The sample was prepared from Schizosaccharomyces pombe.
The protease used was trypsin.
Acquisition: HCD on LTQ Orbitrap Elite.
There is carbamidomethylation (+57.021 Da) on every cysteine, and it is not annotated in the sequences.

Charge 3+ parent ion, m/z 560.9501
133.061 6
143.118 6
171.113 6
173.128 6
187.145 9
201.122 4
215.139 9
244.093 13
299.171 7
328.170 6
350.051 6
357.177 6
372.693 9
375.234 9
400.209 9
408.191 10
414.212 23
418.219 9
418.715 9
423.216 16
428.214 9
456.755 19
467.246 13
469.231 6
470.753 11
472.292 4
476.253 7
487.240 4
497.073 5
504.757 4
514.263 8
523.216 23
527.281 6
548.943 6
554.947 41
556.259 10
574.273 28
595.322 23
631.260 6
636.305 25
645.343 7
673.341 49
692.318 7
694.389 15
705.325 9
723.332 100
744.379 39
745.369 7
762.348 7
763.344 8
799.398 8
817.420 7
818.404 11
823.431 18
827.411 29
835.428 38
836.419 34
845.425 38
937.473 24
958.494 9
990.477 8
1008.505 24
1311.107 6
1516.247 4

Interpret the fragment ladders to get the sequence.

Precursor m/z 560.9501 at 3+ works out to 1679.828 Da neutral mass.

y series from the C-terminal end, starting value H2O + H+ (19.018):
y ion 408.191: +389.173 = a stretch that the mass alone does not identify
y ion 523.216: +115.025 = D
y ion 636.305: +113.089 = L/I
y ion 723.332: +87.027 = S
y ion 836.419: +113.087 = L/I
y ion 937.473: +101.054 = T
y ion 1008.505: +71.032 = A
From the last y ion up to MH+: 672.33 = a stretch that the mass alone does not identify

The b ions, taken from the N-terminus, build up from a proton (1.007):
b ion 400.209: +399.202 = a stretch that the mass alone does not identify
b ion 487.240: +87.031 = S
b ion 574.273: +87.033 = S
b ion 673.341: +99.068 = V
b ion 744.379: +71.038 = A
b ion 845.425: +101.046 = T

Putting the steps together: {399.202}SSVATLSLD{389.173}. This is not a full sequence. L = Leu or Ile.

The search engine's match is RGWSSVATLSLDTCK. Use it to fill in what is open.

RGW weighs 399.202, for the gap of 399.202.
TC[+57.0215]K weighs 389.173, for the gap of 389.173.
Calculated mass 1679.830 Da; observed 1679.828 Da.

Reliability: very strong
Ion assignments: [(723.332, "y6"), (673.341, "b6"), (554.947, "parent-H2O+++"), (744.379, "b7"), (845.425, "b8"), (836.419, "y7"), (827.411, "b8-H2O"), (574.273, "b5"), (636.305, "y5"), (937.473, "y8"), (1008.505, "y9"), (414.212, "b8-H2O++"), (523.216, "y4"), (423.216, "b8++"), (470.753, "b9-H2O++"), (818.404, "y7-H2O"), (556.259, "b5-H2O"), (408.191, "y3"), (418.715, "y7++"), (400.209, "b3"), (215.139, "internal TL"), (705.325, "y6-H2O"), (372.693, "b7++"), (187.145, "internal TL-CO"), (514.263, "b10-H2O++"), (645.343, "a6"), (143.118, "internal VA-CO"), (469.231, "y8++"), (171.113, "internal VA"), (328.170, "b6-H2O++"), (173.128, "internal LS-CO"), (201.122, "internal LS"), (487.240, "b4"), (504.757, "y9++")]